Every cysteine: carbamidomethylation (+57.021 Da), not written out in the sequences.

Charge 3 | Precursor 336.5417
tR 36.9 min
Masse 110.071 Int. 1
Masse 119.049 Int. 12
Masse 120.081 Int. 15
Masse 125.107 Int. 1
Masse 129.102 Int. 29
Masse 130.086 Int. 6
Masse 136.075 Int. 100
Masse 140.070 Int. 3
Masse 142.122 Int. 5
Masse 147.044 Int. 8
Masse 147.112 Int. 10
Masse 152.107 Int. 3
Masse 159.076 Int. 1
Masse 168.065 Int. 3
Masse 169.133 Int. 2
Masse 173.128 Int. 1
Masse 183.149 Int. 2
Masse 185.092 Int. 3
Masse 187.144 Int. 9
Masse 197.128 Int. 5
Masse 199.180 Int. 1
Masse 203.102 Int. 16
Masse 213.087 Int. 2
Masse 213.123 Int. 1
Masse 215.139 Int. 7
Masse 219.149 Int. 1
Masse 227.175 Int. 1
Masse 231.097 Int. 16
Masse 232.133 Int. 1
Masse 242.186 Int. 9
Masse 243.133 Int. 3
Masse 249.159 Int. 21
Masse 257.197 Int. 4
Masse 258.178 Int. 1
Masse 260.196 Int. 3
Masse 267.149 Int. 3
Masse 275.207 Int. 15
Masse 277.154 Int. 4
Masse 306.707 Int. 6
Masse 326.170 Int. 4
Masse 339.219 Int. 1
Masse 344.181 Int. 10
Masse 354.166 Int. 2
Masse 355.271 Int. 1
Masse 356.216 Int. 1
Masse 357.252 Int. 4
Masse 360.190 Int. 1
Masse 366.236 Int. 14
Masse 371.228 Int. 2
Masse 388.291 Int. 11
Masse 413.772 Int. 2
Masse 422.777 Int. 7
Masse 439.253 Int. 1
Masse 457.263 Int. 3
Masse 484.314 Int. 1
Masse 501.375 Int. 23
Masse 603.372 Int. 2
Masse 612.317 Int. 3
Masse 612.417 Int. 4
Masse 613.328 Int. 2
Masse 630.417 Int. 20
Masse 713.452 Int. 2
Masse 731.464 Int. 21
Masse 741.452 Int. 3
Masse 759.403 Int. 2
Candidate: YLTELLKK
Estimated confidence: possible, 50%
Competing matches: YITELLKK (possible, 50%)
Observed mass: 1006.603 Da
Explained peaks (first sequence): 129.102 (y1-H2O), 130.086 (y1-NH3), 136.075 (immonium Y), 147.112 (y1), 187.144 (internal LT-CO), 197.128 (internal LT-H2O), 199.180 (internal LL-CO), 203.102 (internal TE-CO), 213.087 (internal TE-H2O), 215.139 (internal LT), 227.175 (internal LL), 231.097 (internal TE), 242.186 (internal LK), 243.133 (internal EL), 249.159 (a2), 257.197 (y2-H2O), 258.178 (y2-NH3), 275.207 (y2), 277.154 (b2), 306.707 (y5-H2O(2+)), 326.170 (internal LTE-H2O), 344.181 (internal LTE), 355.271 (internal LLK), 356.216 (internal ELL), 360.190 (b3-H2O), 366.236 (y6(2+)), 388.291 (y3), 413.772 (y7-H2O(2+)), 422.777 (y7(2+)), 457.263 (internal LTEL), 484.314 (internal ELLK), 501.375 (y4), 630.417 (y5), 713.452 (y6-H2O), 731.464 (y6)

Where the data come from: The sample analysed here came from Homo sapiens. Which fragmentation method? HCD.